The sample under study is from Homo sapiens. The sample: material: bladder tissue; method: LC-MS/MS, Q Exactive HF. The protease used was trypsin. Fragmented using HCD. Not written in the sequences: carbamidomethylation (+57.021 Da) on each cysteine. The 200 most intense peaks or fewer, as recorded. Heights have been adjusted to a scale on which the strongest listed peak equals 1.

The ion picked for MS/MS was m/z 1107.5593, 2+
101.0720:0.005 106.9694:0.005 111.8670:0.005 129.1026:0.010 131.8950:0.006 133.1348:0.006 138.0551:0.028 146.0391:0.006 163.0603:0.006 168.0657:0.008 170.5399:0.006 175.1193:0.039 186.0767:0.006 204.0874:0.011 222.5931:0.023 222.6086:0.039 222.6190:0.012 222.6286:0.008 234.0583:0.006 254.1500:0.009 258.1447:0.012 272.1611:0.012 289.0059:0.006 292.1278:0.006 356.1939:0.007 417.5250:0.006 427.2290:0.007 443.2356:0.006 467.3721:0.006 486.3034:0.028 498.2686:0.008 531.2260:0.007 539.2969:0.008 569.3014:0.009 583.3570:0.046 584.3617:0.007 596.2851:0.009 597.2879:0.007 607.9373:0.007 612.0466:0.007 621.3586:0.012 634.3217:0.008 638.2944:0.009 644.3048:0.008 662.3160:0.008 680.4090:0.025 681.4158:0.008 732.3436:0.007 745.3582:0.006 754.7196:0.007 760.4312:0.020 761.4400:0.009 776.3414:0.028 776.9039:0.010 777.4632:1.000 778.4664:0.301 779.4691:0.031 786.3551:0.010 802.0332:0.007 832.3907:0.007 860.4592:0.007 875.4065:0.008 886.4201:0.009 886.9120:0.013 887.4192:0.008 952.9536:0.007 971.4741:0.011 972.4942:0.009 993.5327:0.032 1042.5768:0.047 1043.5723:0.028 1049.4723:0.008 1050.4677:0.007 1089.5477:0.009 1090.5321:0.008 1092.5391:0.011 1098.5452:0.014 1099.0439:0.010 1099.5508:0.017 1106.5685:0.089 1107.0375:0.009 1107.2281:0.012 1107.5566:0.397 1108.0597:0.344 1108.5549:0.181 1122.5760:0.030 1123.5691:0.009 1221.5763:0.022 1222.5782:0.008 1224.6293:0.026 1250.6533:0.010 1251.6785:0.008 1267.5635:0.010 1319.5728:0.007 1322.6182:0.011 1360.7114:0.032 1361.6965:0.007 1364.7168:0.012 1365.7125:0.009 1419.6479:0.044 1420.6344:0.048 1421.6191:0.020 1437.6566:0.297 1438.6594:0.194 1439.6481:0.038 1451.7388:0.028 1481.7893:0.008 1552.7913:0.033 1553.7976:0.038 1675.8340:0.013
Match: IGSMSSVTSNKETDPPPPLTR 99%
Modifications: none
Molecular formula: C93H156N26O34S
Theoretical neutral mass: 2213.0998 Da
Precursor error: +1.9 ppm
Explained intensity: 79%
Bond coverage: 12 of 20
Protein: Protein ITPRID2 (ITPRID2, P28290)
Protein positions: 268-288
Organism: Homo sapiens
Precursor neutral mass: 2213.104 Da
Order not fixed by the main ion series: I1-S3, M4-V7, N10-K11, P18-T20
Interpreted peaks: 175.1193 y1; 258.1447 b3; 486.3034 y4; 583.3570 y5; 584.3617 y5 isotope; 634.3217 a7; 644.3048 b7-H2O; 662.3160 b7; 680.4090 y6; 681.4158 y6 isotope; 745.3582 b8-H2O; 760.4312 y7-NH3; 761.4400 y7-NH3 isotope; 776.9039 y14 2+; 777.4632 y7; 778.4664 y7 isotope; 779.4691 y7 2nd isotope; 832.3907 b9-H2O; 993.5327 y9; 1092.5391 b11; 1098.5452 parent-H2O 2+; 1099.0439 parent-H2O 2+ isotope; 1099.5508 parent-H2O 2+ 2nd isotope; 1107.5566 parent 2+; 1108.0597 parent 2+ isotope; 1108.5549 parent 2+ 2nd isotope; 1122.5760 y10; 1221.5763 b12; 1222.5782 b12 isotope; 1322.6182 b13; 1364.7168 y12; 1365.7125 y12 isotope; 1419.6479 b14-H2O; 1420.6344 b14-NH3; 1437.6566 b14; 1438.6594 b14 isotope; 1451.7388 y13; 1552.7913 y14; 1553.7976 y14 isotope